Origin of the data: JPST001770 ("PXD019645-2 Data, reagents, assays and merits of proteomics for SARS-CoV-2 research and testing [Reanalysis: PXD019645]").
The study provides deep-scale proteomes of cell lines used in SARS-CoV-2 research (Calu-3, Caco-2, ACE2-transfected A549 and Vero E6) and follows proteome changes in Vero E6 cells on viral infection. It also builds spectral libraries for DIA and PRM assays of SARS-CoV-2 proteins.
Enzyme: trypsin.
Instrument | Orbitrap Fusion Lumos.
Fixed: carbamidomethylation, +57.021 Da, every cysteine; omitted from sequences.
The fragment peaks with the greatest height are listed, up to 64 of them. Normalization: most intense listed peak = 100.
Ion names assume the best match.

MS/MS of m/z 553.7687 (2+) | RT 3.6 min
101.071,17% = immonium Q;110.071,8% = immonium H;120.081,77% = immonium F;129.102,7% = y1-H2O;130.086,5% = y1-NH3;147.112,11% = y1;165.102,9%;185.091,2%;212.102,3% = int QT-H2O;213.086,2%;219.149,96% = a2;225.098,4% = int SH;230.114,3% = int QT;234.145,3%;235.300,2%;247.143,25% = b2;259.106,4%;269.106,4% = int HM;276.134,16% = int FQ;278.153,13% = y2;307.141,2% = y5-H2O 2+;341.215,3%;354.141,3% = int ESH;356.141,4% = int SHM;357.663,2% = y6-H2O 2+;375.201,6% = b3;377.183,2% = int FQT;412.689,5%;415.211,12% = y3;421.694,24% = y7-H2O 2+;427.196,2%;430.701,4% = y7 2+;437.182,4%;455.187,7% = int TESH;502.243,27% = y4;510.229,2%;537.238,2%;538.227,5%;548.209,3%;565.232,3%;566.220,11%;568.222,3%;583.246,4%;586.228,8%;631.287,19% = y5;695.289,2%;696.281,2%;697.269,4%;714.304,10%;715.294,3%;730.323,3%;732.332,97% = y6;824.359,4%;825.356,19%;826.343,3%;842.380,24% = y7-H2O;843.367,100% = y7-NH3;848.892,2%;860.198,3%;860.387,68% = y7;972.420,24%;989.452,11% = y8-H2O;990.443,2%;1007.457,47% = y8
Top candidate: VFQTESHMK (0.99)
Formula: C48H75N13O15S | Cleavages seen: 8 of 8 | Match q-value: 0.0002 | Neutral mass: 1105.523 Da